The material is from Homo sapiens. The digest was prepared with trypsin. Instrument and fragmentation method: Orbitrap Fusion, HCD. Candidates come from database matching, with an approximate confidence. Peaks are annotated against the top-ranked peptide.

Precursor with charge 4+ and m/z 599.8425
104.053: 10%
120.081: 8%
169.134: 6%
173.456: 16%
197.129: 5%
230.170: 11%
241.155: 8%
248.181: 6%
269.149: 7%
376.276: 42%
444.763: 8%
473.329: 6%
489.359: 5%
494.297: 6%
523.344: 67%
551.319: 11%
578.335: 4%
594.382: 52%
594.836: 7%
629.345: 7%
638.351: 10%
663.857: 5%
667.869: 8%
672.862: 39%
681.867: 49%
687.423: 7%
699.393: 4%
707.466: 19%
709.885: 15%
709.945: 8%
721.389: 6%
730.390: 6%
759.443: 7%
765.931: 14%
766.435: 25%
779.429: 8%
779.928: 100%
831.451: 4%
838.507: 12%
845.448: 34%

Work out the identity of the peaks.
779.928 is b11++, 523.344 is y2, 594.382 is y3, 681.867 is b9++, 376.276 is y1, 672.862 is b9-H2O++, 845.448 is b12++, 707.466 is y4, 838.507 is y5, 551.319 is b6++, 230.170 is whole tag, 104.053 is immonium M, 638.351 is b8++, 120.081 is immonium F, 444.763 is b4++, 629.345 is b8-H2O++, 594.836 is b7++, 169.134 is internal-PV-CO, 721.389 is b10-H2O++, 494.297 is b5++, 730.390 is b10++, 197.129 is internal-PV

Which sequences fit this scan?
(+229.16)-EGK(+229.16)DVNSSSPVMLAFK(+229.16) (prob. 99%)

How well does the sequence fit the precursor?
+0.8 ppm, based on a calculated m/z of 599.8420.